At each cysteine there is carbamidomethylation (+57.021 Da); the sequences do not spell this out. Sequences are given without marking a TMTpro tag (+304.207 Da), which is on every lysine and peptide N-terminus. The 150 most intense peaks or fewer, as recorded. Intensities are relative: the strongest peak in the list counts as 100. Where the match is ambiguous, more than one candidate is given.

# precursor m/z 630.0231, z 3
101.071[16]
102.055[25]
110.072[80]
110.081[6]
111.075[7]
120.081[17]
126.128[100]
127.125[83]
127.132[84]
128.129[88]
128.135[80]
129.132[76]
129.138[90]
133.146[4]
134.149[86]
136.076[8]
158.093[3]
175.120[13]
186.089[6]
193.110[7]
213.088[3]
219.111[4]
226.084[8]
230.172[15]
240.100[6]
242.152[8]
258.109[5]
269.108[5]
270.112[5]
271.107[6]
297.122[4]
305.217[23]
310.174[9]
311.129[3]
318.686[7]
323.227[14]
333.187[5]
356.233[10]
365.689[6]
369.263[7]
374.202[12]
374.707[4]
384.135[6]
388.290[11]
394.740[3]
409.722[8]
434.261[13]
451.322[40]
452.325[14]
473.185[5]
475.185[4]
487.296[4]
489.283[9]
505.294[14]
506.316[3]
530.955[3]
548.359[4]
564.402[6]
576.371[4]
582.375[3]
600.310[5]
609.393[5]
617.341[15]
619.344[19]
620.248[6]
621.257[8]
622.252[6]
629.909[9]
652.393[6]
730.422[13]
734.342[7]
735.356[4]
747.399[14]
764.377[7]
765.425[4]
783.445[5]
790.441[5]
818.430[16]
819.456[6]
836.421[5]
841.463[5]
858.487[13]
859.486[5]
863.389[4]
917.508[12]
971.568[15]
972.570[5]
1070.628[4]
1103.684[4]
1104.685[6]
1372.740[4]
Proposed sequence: EANQAVIQLQGVSAR (high)
Mods: only the fixed ones; Elemental formula: C74[13C]7H139N23[15N]2O26; Monoisotopic mass: 1887.0499 Da; Mass error: -1.3 ppm; Explained intensity: 66%; Neutral mass: 1887.047 Da
Peaks accounted for: y(1) 175.120; y(3) 333.187; y(5) 489.283; y(6) 617.341; y(7) 730.422; y(8) 858.487; y(9) 971.568; y(10) 1070.628; b(1) 434.261; b(2) 505.294; b(3) 619.344; b(4) 747.399; b(5) 818.430; b(6) 917.508; y(1)-NH3 158.093; y(6)-NH3 600.310; y(8)-NH3 841.463; a(5) 790.441; imm Q 101.071; imm E 102.055; tag ion 305.217; tag reporter 126.128; tag reporter 127.125; tag reporter 127.132; tag reporter 128.129; tag reporter 128.135; tag reporter 129.132; tag reporter 129.138; tag reporter 133.146; tag reporter 134.149; y(8) 13C 859.486; y(9) 13C 972.570

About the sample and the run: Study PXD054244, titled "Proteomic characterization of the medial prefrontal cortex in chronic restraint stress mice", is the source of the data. The sample derives from Mus musculus. Conditions of this sample: material: medial prefrontal cortex. Protein cleavage by trypsin. Spectra from Orbitrap Fusion Lumos.